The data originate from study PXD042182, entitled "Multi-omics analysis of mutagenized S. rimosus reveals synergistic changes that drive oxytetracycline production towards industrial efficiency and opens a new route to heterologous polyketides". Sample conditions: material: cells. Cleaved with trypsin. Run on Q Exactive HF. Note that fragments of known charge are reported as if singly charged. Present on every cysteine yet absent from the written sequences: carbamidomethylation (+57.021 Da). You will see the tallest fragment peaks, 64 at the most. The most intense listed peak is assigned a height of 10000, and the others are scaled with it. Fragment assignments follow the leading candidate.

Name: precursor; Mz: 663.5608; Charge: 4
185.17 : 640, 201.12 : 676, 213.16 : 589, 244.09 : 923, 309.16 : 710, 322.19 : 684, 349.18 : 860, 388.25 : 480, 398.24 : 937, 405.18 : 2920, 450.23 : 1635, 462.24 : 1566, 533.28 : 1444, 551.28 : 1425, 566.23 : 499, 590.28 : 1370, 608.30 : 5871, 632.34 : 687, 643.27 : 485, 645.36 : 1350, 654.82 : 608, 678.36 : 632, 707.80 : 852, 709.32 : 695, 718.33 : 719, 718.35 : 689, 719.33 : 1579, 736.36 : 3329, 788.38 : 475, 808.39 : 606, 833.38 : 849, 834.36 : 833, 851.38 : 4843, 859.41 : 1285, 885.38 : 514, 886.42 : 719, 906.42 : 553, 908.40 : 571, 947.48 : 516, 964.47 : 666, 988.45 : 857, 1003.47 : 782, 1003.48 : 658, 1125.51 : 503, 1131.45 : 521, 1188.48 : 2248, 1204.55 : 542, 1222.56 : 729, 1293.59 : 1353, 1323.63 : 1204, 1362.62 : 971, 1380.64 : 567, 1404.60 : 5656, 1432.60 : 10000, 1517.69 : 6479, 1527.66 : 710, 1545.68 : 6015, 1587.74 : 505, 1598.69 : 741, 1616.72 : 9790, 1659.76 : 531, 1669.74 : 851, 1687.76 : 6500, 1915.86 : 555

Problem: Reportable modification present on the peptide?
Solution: None to report.

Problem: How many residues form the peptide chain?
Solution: Residue count: 26.

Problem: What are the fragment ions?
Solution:
internal DQ	244.09
y3	349.18
y4	450.23
y5	551.28
b11++	566.23
y6-H2O	590.28
y6	608.30
b13++	643.27
b14-H2O++	707.80
y7-H2O	718.35
y7-NH3	719.33
y7	736.36
y8-H2O	833.38
y8-NH3	834.36
y8	851.38
y9	964.47
b11	1131.45
b12	1188.48
a14	1404.60
b14	1432.60
a15	1517.69
b15-H2O	1527.66
b15	1545.68
b16	1616.72
a17	1659.76
b17-H2O	1669.74
b17	1687.76
b19	1915.86

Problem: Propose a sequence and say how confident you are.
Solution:
1. SDNHSTASHGHGPFIAAIDQGTTSSR (prob. 99%)

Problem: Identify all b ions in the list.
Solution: b11, b12, b13, b14, b15, b16, b17 and b19.